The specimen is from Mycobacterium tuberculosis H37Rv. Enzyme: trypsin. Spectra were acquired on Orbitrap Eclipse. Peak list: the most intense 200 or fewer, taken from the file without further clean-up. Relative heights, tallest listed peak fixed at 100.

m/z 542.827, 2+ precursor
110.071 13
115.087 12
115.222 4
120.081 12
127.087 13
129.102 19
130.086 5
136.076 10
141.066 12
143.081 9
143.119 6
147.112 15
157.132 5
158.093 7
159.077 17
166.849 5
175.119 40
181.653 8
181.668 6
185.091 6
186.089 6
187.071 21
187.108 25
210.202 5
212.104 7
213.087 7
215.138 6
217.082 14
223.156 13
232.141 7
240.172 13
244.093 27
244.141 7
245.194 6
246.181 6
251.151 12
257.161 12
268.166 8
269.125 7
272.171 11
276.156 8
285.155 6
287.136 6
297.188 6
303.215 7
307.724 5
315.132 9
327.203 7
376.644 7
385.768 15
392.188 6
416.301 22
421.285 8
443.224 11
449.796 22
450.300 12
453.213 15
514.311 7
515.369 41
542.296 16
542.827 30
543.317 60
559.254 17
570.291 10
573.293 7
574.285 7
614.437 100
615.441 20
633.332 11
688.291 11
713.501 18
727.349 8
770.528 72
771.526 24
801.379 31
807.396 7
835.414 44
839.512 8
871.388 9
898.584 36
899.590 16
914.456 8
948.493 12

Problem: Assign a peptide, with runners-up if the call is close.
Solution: GEGAGVVVLKR
How sure: confident

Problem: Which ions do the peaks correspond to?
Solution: 614.44 (y5), 770.53 (y7), 515.37 (y4), 175.12 (y1), 898.58 (y9), 542.83 (prec++), 244.09 (b3), 771.53 (y7 M+1), 449.80 (y9++), 416.30 (y3), 187.07 (b2), 615.44 (y5 M+1), 713.50 (y6), 159.08 (a2), 899.59 (y9 M+1), 542.30 (a7), 385.77 (y7++), 453.21 (b6-H2O), 450.30 (y9++ M+1), 570.29 (b7), 315.13 (b4), 421.29 (y8++), 327.20 (int(AGVV)), 303.22 (y2), 514.31 (y10++), 158.09 (y1-NH3), 287.14 (a4), 186.09 (int(GAG)), 285.16 (int(GAGV)), 307.72 (y5++)